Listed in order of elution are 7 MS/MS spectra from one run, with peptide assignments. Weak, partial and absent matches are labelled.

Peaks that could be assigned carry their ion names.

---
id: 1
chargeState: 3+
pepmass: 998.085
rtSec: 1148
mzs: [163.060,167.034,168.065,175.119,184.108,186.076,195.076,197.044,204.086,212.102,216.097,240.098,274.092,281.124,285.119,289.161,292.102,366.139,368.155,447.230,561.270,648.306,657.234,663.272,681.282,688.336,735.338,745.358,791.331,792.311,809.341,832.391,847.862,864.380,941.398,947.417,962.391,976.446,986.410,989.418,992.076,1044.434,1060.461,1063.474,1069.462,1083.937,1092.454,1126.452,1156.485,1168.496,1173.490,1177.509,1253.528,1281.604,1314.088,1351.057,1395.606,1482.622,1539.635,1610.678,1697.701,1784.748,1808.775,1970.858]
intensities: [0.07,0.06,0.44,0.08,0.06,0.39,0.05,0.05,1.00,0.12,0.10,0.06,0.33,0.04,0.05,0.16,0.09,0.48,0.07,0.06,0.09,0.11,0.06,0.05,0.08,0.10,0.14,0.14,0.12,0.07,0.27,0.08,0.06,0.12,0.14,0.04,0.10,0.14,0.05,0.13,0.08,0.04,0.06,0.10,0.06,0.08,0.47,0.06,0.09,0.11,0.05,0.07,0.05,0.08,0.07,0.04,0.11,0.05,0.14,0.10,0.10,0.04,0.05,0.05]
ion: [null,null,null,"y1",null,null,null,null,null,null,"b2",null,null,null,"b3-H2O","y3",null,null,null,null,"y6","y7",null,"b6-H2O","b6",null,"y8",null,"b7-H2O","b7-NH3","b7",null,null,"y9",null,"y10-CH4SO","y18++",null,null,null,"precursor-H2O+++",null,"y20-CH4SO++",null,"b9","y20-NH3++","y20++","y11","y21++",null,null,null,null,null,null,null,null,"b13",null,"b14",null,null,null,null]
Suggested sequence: QSSYSQQPYNNQGQQQN(deam)M(ox)ESSGSQGGR
Est. probability: 0.60
Alternative assignments: QSSYSQQPYNN(deam)QGQQQNM(ox)ESSGSQGGR 0.15; QSSYSQQPYN(deam)NQGQQQNM(ox)ESSGSQGGR 0.10; QSSYSQQPYNNQGQQ(deam)QNM(ox)ESSGSQGGR 0.10
Positional isomers that this scan does not fully resolve.

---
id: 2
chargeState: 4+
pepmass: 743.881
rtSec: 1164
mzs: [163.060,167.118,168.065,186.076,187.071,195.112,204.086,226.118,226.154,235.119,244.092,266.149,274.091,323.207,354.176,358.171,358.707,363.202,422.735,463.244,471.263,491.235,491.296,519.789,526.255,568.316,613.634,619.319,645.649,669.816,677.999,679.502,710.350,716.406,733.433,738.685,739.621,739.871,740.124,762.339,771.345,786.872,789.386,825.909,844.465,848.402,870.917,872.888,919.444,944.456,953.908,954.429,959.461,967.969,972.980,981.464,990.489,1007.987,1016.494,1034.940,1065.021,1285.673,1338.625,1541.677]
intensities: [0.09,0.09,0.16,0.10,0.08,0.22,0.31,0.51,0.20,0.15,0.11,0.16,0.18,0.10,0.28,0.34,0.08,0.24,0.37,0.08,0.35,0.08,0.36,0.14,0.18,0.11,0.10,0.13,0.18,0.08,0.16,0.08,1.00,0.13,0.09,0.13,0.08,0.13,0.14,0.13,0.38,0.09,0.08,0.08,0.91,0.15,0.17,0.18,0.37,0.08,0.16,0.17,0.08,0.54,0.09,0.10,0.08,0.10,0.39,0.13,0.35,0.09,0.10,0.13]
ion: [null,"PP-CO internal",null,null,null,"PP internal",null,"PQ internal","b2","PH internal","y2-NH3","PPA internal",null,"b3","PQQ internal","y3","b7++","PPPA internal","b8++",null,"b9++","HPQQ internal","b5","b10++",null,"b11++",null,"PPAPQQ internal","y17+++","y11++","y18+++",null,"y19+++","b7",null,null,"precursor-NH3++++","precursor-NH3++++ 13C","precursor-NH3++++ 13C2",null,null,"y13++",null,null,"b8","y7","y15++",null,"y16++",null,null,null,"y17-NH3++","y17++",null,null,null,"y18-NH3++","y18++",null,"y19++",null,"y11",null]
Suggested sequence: KPPPAPQQPPPPPAPHPQQHPQQHPQN
Est. probability: 0.99
Alternative assignments: n/a
Cleavage: one end was not made by the enzyme

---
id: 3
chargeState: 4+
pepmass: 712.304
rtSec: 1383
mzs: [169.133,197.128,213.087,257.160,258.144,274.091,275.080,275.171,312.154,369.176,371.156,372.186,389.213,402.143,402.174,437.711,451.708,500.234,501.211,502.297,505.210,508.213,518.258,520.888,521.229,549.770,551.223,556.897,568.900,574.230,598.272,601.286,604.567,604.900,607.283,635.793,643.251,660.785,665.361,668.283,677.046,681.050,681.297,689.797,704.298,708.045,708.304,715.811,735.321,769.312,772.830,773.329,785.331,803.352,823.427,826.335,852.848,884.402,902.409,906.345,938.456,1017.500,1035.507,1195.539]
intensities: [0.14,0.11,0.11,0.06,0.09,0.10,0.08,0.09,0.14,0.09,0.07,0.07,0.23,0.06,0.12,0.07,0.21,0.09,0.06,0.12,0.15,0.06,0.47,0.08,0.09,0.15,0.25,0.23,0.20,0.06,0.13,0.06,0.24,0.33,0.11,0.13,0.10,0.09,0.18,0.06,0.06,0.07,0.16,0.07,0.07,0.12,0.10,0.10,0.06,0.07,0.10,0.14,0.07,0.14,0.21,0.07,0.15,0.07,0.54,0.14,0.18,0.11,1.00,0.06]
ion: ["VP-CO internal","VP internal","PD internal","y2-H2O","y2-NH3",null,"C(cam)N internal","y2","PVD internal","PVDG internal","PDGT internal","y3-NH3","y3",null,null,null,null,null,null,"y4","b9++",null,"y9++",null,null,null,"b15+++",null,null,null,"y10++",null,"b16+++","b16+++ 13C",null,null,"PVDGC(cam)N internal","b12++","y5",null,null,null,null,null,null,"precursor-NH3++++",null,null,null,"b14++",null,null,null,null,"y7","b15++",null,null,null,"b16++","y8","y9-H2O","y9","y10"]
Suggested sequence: ATEC(cam)H(ox)HSAVPVDGC(cam)NC(cam)PDGTYLNQK
Est. probability: 0.25
Alternative assignments: ATEC(cam)HH(ox)SAVPVDGC(cam)NC(cam)PDGTYLNQK 0.25; ATEC(cam)HHSAVP(ox)VDGC(cam)NC(cam)PDGTYLNQK 0.15
Positional isomers that this scan does not fully resolve.

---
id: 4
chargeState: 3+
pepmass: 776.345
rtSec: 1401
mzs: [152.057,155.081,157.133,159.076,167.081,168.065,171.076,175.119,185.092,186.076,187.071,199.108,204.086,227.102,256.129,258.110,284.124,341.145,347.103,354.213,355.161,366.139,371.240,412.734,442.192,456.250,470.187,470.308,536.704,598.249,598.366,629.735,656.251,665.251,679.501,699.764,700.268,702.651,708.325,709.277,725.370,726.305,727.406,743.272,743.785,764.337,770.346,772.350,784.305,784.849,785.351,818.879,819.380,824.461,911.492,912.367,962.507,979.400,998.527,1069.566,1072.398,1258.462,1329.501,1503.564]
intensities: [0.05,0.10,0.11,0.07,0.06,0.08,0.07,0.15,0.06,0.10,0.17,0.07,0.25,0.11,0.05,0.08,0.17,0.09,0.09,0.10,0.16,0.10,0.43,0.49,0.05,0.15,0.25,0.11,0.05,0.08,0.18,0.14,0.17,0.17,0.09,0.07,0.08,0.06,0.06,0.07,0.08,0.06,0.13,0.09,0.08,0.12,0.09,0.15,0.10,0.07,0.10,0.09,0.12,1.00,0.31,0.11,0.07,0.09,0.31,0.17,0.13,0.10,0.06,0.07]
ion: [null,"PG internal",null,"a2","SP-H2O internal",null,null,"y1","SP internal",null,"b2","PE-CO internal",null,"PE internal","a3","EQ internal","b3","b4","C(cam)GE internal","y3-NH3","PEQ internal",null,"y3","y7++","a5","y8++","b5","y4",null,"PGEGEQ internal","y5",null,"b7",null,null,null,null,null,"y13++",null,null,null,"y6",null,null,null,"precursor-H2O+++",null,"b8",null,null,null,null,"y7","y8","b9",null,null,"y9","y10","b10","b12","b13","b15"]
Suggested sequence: ADPGEGEQQC(cam)GEASSPEQVPVR
Est. probability: 0.99
Alternative assignments: n/a
Cleavage: one end was not made by the enzyme

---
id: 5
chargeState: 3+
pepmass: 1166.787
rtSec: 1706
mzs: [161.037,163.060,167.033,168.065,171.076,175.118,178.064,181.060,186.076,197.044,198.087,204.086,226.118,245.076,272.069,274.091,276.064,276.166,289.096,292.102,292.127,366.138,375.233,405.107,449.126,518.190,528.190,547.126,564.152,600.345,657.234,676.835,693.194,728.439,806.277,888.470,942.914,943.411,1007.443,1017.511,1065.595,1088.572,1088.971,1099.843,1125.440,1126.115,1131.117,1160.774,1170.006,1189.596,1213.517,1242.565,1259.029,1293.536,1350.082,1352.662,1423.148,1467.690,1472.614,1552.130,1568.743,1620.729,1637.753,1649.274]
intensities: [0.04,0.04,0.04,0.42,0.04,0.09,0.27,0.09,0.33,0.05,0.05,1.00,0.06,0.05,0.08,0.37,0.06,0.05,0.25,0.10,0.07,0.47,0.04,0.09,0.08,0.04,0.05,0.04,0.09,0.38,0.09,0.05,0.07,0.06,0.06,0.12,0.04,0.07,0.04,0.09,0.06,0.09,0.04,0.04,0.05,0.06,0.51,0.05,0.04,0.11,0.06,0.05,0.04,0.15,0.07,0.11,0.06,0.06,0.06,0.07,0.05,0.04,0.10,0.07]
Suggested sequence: no confident match

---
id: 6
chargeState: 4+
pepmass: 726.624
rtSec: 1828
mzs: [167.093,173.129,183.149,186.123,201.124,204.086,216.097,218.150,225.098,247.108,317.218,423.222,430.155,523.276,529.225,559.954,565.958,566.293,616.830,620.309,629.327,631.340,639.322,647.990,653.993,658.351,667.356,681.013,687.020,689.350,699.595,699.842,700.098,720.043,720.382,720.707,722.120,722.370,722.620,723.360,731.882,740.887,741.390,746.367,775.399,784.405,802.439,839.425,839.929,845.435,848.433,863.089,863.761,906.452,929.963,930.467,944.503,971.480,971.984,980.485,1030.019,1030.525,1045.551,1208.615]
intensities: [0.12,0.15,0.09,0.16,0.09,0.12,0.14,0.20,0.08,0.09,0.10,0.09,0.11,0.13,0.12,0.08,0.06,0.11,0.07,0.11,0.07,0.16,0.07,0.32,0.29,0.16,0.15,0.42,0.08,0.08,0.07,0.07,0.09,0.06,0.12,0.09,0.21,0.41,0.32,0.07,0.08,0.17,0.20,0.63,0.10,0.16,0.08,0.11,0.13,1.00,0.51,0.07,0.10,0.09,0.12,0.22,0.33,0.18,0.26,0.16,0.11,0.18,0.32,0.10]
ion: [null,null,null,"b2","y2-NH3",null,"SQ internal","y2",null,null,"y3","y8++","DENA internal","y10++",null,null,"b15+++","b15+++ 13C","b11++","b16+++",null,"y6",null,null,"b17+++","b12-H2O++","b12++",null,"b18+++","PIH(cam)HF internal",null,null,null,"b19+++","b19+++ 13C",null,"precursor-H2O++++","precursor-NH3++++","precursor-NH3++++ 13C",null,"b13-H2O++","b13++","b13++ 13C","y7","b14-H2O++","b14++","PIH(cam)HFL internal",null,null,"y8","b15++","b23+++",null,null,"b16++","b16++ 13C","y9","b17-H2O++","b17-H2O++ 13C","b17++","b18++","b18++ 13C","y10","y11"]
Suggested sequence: GKPIH(cam)HFLGTSTFSQYTVVDENAVAK
Est. probability: 0.35
Alternative assignments: GKPIHH(cam)FLGTSTFSQYTVVDENAVAK 0.35
Positional isomers that this scan does not fully resolve.

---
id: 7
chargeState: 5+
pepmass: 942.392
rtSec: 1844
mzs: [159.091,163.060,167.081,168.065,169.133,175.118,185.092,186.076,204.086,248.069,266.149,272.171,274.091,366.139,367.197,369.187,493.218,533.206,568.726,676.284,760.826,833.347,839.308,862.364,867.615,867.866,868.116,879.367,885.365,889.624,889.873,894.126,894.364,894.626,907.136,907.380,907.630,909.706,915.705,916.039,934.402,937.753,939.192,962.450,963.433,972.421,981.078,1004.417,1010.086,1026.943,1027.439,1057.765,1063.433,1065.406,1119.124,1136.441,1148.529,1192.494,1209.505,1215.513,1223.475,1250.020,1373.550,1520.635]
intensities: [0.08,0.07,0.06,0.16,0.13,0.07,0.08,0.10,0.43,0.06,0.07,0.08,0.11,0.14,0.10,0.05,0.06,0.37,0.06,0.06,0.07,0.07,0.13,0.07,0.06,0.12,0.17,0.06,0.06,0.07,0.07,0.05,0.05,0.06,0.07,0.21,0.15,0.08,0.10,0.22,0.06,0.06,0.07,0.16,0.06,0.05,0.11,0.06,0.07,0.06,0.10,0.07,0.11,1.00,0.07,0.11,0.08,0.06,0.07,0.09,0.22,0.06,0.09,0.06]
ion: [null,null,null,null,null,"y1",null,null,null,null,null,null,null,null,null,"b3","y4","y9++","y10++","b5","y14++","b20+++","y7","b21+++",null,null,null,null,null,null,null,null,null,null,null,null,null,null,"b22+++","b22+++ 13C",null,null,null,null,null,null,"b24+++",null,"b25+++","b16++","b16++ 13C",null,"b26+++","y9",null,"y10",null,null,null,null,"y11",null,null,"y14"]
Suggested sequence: RPDFC(cam)PLQC(cam)PAH(cam)SHYELC(cam)GDSC(cam)PVSC(cam)PSLSAPEGC(cam)ESAC(cam)R
Est. probability: 0.15
Alternative assignments: RPDFC(cam)PLQC(cam)PAHSH(cam)YELC(cam)GDSC(cam)PVSC(cam)PSLSAPEGC(cam)ESAC(cam)R 0.15; RPDFC(cam)PLQC(cam)PAHSHYE(cam)LC(cam)GDSC(cam)PVSC(cam)PSLSAPEGC(cam)ESAC(cam)R 0.05
Positional isomers that this scan does not fully resolve.

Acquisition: Digested with trypsin. Ions fragmented via HCD.